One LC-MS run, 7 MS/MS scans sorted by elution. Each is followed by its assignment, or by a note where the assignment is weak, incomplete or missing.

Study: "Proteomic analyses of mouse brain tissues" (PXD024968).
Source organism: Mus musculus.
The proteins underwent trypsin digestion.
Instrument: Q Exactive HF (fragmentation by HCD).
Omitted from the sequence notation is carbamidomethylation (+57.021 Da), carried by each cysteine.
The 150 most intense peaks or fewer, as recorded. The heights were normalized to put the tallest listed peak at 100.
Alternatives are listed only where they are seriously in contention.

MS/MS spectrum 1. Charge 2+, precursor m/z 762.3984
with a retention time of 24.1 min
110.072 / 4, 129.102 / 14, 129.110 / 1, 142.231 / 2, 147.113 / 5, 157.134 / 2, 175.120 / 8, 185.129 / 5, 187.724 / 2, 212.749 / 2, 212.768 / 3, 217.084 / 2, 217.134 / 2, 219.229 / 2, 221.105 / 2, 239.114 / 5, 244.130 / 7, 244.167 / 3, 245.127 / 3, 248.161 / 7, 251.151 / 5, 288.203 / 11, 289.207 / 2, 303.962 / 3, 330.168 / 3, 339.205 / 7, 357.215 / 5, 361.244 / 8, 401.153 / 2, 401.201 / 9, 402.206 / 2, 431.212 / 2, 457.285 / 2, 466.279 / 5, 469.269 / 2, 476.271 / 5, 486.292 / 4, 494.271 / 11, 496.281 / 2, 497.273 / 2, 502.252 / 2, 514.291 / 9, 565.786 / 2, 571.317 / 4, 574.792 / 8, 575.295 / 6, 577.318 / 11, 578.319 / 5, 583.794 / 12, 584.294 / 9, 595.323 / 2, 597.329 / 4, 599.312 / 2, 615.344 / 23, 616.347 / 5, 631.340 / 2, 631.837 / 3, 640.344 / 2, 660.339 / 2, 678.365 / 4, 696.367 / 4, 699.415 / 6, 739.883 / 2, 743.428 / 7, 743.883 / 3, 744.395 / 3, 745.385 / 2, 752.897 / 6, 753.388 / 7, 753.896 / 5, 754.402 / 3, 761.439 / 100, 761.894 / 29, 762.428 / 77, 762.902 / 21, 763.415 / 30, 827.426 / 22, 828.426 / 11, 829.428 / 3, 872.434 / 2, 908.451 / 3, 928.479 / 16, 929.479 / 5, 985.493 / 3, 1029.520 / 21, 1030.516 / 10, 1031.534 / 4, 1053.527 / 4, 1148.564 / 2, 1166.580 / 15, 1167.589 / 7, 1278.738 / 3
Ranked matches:
1. DKIHTTPDTPEIR at M+1 (confidence 0.99)
Bond coverage: 9 of 12; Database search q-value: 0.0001; Neutral mass: 1522.782 Da (M+1 peak); Order not fixed by the main ion series: D1-K2, P7-D8, P10-E11
Assignments: 175.12 [y1] | 288.20 [y2] | 514.29 [y4] | 615.34 [y5] | 827.43 [y7] | 928.48 [y8] | 1029.52 [y9] | 1166.58 [y10] | 583.79 [y10++] | 640.34 [y11++] | 244.13 [b2] | 357.22 [b3] | 494.27 [b4] | 595.32 [b5] | 696.37 [b6] | 908.45 [b8] | 496.28 [y4-H2O] | 497.27 [y4-NH3] | 597.33 [y5-H2O] | 1148.56 [y10-H2O] | 574.79 [y10-H2O++] | 631.34 [y11-H2O++] | 339.21 [b3-H2O] | 476.27 [b4-H2O] | 577.32 [b5-H2O] | 678.37 [b6-H2O] | 466.28 [a4] | 752.90 [prec-H2O++] | 753.39 [prec-NH3++] | 761.89 [prec++] | 221.11 [internal-HT-H2O] | 239.11 [internal-HT] | 251.15 [internal-IH] | 110.07 [immonium H] | 289.21 [y2 M+1] | 575.30 [y10-H2O++ M+1] | 578.32 [b5-H2O M+1] | 584.29 [y10++ M+1] | 616.35 [y5 M+1] | 631.84 [y11-H2O++ M+1] | 753.90 [prec-NH3++ M+1] | 754.40 [prec-NH3++ M+2] | 828.43 [y7 M+1] | 829.43 [y7 M+2] | 929.48 [y8 M+1] | 1030.52 [y9 M+1] | 1167.59 [y10 M+1]

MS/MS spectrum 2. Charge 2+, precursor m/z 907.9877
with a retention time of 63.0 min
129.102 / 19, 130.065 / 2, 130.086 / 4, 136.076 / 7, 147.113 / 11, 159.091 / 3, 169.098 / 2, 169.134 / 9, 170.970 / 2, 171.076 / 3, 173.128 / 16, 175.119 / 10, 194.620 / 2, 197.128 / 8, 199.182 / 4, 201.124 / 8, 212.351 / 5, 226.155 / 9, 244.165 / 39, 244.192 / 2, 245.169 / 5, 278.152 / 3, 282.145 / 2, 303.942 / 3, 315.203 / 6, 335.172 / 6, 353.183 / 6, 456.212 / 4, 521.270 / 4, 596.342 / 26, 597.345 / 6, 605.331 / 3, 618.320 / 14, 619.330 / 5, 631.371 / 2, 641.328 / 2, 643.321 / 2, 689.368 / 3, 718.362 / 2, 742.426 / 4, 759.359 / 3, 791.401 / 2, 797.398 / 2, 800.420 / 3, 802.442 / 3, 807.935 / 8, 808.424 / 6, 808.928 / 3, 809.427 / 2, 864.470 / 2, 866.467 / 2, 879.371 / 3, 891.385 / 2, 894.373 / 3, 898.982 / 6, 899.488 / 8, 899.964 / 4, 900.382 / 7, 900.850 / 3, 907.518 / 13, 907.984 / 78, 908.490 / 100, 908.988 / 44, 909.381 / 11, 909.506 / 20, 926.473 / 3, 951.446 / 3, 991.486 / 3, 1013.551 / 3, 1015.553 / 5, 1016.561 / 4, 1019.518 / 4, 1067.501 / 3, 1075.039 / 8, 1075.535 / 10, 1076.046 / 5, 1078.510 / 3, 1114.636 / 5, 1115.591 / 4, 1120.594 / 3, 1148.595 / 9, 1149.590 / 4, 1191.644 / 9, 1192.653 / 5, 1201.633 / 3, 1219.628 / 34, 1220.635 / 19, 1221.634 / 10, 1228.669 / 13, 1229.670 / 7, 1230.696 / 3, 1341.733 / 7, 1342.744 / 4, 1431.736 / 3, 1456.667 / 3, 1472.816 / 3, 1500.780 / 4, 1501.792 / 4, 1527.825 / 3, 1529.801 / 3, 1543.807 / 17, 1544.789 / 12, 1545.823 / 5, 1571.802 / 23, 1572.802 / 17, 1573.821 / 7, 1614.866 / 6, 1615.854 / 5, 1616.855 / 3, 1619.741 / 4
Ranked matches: unknown
Neutral mass: 1813.961 Da

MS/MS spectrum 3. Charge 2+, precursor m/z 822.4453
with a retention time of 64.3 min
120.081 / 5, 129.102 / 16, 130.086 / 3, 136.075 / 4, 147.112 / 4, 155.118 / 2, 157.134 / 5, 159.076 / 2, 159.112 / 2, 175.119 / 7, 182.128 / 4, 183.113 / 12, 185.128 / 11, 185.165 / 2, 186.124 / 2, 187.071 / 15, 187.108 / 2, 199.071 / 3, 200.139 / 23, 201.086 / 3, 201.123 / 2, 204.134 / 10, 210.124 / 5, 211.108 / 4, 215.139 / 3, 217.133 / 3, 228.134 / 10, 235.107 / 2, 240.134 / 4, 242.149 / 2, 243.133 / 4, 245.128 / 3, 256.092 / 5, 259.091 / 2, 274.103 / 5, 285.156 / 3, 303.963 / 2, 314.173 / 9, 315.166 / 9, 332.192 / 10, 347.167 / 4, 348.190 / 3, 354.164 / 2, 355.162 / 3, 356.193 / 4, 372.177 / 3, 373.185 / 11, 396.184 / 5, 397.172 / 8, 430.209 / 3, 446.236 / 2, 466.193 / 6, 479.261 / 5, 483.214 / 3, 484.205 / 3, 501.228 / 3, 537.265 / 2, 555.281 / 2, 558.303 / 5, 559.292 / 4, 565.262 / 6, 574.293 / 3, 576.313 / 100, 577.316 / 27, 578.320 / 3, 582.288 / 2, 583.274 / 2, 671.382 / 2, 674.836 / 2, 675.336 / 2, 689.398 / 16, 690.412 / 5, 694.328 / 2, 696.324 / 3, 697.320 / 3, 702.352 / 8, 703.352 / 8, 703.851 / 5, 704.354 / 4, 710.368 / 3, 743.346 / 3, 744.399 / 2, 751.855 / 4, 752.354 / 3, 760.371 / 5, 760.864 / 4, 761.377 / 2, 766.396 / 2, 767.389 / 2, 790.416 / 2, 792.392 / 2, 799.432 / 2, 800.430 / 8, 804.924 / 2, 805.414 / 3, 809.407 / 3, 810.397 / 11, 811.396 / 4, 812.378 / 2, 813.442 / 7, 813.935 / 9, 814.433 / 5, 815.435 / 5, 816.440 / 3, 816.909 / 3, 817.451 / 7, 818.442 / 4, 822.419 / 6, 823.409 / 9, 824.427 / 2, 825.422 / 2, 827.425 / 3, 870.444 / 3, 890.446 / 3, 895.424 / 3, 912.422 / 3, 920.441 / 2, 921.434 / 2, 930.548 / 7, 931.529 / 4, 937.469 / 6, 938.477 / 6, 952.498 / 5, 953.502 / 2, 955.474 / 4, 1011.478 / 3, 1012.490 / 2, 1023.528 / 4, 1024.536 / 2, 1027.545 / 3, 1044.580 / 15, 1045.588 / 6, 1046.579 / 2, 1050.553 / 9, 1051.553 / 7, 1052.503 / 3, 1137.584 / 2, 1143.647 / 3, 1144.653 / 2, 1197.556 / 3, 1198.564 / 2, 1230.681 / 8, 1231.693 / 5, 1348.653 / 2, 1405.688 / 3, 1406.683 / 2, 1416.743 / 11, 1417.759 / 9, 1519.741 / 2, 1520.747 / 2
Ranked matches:
1. QVGESVNLQIPFQGK (confidence 0.99)
Bond coverage: 13 of 14; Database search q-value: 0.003; Neutral mass: 1642.876 Da; Order not fixed by the main ion series: Q1-V2
Assignments: 147.11 [y1] | 204.13 [y2] | 332.19 [y3] | 479.26 [y4] | 576.31 [y5] | 689.40 [y6] | 817.45 [y7] | 930.55 [y8] | 1044.58 [y9] | 1143.65 [y10] | 1230.68 [y11] | 1416.74 [y13] | 228.13 [b2] | 285.16 [b3] | 501.23 [b5] | 827.43 [b8] | 955.47 [b9] | 129.10 [y1-H2O] | 130.09 [y1-NH3] | 186.12 [y2-H2O] | 187.11 [y2-NH3] | 315.17 [y3-NH3] | 559.29 [y5-NH3] | 800.43 [y7-NH3] | 1027.55 [y9-NH3] | 210.12 [b2-H2O] | 211.11 [b2-NH3] | 396.18 [b4-H2O] | 397.17 [b4-NH3] | 483.21 [b5-H2O] | 484.21 [b5-NH3] | 582.29 [b6-H2O] | 583.27 [b6-NH3] | 696.32 [b7-H2O] | 697.32 [b7-NH3] | 809.41 [b8-H2O] | 810.40 [b8-NH3] | 937.47 [b9-H2O] | 1050.55 [b10-H2O] | 200.14 [a2] | 799.43 [a8] | 813.44 [prec-H2O++] | 813.94 [prec-NH3++] | 159.08 [internal-GE-CO] | 187.07 [internal-GE] | 217.13 [internal-PF-CO] | 242.15 [internal-LQ] | 245.13 [internal-PF] | 256.09 [internal-GES-H2O] | 274.10 [internal-GES] | 356.19 [internal-NLQ] | 373.19 [internal-PFQ] | 430.21 [internal-PFQG] | 120.08 [immonium F] | 577.32 [y5 M+1] | 578.32 [y5 M+2] | 811.40 [b8-NH3 M+1] | 814.43 [prec-NH3++ M+1] | 938.48 [b9-H2O M+1] | 1045.59 [y9 M+1] | 1051.55 [b10-H2O M+1] | 1144.65 [y10 M+1] | 1231.69 [y11 M+1]

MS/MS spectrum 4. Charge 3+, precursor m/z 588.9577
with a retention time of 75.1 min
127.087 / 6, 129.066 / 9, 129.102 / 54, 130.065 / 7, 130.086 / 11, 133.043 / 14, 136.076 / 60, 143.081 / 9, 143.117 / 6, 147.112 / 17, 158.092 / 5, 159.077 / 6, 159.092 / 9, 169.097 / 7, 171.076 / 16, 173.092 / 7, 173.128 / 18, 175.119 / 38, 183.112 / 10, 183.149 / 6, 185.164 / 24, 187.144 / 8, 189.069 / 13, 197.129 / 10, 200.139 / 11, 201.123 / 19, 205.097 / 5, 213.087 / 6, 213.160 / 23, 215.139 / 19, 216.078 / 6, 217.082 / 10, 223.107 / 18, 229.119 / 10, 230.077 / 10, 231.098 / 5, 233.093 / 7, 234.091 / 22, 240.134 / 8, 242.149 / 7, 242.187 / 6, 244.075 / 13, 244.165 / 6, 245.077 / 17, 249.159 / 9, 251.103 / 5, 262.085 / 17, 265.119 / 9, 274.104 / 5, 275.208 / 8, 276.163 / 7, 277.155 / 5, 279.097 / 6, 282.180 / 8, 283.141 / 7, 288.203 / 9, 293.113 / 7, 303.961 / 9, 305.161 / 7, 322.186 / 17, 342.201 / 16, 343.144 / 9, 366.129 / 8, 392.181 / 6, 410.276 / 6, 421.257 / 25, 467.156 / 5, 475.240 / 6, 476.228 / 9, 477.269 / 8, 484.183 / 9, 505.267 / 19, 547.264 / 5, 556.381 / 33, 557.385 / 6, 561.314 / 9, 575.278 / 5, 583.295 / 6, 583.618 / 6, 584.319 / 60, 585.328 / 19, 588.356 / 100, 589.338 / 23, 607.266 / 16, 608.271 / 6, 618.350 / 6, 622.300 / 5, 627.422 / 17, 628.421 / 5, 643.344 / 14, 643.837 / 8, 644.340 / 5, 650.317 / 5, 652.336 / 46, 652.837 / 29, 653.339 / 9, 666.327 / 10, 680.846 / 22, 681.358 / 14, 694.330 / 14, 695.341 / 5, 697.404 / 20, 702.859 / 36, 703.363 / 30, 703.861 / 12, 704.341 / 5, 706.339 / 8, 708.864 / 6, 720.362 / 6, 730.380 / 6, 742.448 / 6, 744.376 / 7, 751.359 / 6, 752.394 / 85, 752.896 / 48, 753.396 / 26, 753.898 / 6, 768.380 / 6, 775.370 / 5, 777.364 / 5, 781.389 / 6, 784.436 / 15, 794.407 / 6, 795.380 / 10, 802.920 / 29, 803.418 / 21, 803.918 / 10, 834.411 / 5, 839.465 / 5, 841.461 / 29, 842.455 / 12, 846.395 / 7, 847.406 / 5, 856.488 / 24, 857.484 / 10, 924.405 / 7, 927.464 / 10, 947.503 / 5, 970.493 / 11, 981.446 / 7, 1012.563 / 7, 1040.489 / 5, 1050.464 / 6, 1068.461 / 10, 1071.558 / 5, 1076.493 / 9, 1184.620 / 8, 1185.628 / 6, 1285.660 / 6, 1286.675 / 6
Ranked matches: unknown
Neutral mass: 1763.851 Da

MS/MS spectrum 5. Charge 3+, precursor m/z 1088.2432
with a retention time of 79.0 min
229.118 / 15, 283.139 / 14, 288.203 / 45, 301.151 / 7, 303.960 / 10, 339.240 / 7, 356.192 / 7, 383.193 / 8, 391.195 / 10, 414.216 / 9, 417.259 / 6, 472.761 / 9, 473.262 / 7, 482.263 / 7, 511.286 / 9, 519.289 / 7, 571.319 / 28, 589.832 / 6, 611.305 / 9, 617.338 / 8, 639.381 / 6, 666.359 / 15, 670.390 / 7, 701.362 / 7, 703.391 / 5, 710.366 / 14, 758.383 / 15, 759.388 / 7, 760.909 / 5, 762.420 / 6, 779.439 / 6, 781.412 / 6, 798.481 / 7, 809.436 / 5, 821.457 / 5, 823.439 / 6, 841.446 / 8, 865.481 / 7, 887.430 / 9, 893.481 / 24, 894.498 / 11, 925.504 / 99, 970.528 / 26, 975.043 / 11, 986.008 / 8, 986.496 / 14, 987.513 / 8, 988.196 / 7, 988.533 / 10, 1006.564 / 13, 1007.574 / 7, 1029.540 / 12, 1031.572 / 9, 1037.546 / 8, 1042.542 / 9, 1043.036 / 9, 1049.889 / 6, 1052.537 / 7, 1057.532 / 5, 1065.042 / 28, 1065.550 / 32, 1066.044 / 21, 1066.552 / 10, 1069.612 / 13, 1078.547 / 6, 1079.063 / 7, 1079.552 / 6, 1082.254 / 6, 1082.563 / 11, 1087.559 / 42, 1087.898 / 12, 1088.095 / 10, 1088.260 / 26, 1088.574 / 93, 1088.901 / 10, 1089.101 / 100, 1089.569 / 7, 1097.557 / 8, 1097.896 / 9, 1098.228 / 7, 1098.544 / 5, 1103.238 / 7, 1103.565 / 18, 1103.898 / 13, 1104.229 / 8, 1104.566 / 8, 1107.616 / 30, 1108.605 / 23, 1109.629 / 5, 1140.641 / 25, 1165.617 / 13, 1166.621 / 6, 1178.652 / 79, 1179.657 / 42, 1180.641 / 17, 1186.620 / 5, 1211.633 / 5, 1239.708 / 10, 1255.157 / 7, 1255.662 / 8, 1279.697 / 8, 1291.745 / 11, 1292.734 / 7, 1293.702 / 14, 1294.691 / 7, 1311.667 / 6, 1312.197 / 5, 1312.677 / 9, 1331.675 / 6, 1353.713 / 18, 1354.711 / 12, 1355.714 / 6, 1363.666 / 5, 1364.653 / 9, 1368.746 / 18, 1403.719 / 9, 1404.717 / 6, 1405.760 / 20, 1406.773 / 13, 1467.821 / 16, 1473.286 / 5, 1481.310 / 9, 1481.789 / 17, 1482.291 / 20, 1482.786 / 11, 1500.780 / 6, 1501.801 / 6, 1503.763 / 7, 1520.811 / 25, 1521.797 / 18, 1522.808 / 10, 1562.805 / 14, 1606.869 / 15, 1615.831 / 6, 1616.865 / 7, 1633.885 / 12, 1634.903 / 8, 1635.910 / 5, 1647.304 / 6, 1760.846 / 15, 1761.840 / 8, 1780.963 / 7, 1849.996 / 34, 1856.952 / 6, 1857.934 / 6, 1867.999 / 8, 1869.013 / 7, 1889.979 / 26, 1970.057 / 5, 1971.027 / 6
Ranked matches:
1. DGKPLKDSPNIQTSFLDNIATLNIFKTDR at M+1 (confidence 0.85)
2. DGKPLKDSPNIQ(+0.98)TSFLDNIATLNIFKTDR (confidence 0.15)
A deamidated peptide is hard to tell from a heavier isotope of the unmodified one.
Bond coverage: 21 of 28; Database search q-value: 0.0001; Neutral mass: 3261.708 Da (M+1 peak); Order not fixed by the main ion series: D1-K3, P4-L5, D7-S8, P9-N10, T27-R29
Assignments, taking the likeliest candidate: 391.20 [y3] | 519.29 [y4] | 666.36 [y5] | 779.44 [y6] | 893.48 [y7] | 1006.56 [y8] | 1107.62 [y9] | 1178.65 [y10] | 589.83 [y10++] | 1291.75 [y11] | 1405.76 [y12] | 703.39 [y12++] | 1520.81 [y13] | 760.91 [y13++] | 1633.89 [y14] | 1780.96 [y15] | 1868.00 [y16] | 1312.20 [y23++] | 1481.31 [y26++] | 301.15 [b3] | 511.29 [b5] | 639.38 [b6] | 841.45 [b8] | 1052.54 [b10] | 1165.62 [b11] | 1293.70 [b12] | 1481.79 [b14] | 1856.95 [b17] | 986.01 [b18++] | 1042.54 [b19++] | 762.42 [y6-NH3] | 1503.76 [y13-NH3] | 1616.87 [y14-NH3] | 1850.00 [y16-H2O] | 925.50 [y16-H2O++] | 283.14 [b3-H2O] | 823.44 [b8-H2O] | 1082.25 [prec-NH3+++] | 229.12 [internal-LD] | 339.24 [internal-KPL] | 356.19 [internal-NIQ] | 1007.57 [y8 M+1] | 1043.04 [b19++ M+1] | 1166.62 [b11 M+1] | 1179.66 [y10 M+1] | 1406.77 [y12 M+1] | 1482.79 [b14 M+1] | 1869.01 [y16 M+1]

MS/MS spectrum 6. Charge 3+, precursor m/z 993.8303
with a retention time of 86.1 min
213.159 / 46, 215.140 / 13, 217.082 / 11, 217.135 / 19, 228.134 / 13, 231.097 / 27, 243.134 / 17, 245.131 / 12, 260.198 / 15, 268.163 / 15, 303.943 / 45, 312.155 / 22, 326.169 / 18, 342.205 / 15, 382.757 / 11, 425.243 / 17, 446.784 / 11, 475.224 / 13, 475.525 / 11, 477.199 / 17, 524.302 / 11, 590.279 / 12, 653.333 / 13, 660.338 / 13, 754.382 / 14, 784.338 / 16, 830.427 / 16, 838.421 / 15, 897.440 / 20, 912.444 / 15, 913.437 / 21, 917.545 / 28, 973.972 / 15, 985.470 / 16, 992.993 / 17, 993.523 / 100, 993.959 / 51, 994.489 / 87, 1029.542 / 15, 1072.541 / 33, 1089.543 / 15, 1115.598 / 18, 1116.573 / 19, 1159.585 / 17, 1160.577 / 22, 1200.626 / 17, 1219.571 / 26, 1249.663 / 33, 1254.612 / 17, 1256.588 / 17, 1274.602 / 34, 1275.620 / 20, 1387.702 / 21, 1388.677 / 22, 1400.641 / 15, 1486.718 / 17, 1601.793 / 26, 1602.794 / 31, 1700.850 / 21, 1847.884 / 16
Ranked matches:
1. VLETVFDDVIM(+15.99)VDVLDSGDSAHLTLMK at M+1 (confidence 0.90)
Bond coverage: 9 of 26; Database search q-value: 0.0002; Neutral mass: 2978.469 Da (M+1 peak); Order not fixed by the main ion series: V1-L2, T4-I10, D13-V14, G18-K27
Assignments: 1072.54 [y10] | 1159.59 [y11] | 1274.60 [y12] | 1387.70 [y13] | 1601.79 [y15] | 1700.85 [y16] | 1847.88 [y17] | 213.16 [b2] | 342.21 [b3] | 1256.59 [y12-H2O] | 425.24 [b4-H2O] | 524.30 [b5-H2O] | 475.22 [internal-DVIM(+15.99)] | 477.20 [internal-VFDD] | 1602.79 [y15 M+1]

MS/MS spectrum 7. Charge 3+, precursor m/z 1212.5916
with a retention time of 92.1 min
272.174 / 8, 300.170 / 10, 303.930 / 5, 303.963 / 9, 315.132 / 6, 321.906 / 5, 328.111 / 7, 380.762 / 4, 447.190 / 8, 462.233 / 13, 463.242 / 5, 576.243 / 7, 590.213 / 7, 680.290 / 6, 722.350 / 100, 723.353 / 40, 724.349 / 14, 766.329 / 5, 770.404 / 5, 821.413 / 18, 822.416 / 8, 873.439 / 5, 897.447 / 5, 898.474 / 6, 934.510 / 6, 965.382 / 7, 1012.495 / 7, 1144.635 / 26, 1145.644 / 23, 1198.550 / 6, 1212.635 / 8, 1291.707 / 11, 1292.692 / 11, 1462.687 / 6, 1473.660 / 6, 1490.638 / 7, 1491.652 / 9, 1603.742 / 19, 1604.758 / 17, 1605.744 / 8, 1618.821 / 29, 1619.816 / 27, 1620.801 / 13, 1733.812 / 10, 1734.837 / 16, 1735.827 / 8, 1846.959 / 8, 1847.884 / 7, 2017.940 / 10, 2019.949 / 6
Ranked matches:
1. AVAQDNTENPDLSIIWIDPDDFPLLVPYWEK with a sodium ion in place of a proton (+21.982 Da); the site is not settled (confidence 0.40)
Neutral mass: 3634.753 Da
Assignments: 462.23 [y3] | 722.35 [y5] | 821.41 [y6] | 934.51 [y7] | 1144.64 [y9] | 1291.71 [y10] | 1618.82 [y13] | 1733.81 [y14] | 1846.96 [y15] | 965.38 [b9] | 1603.74 [b15] | 2017.94 [b18] | 1473.66 [b14-NH3] | 272.17 [internal-IW-CO] | 300.17 [internal-IW] | 328.11 [internal-DPD] | 576.24 [internal-PYWE] | 723.35 [y5 M+1] | 822.42 [y6 M+1] | 1145.64 [y9 M+1] | 1604.76 [b15 M+1] | 1619.82 [y13 M+1]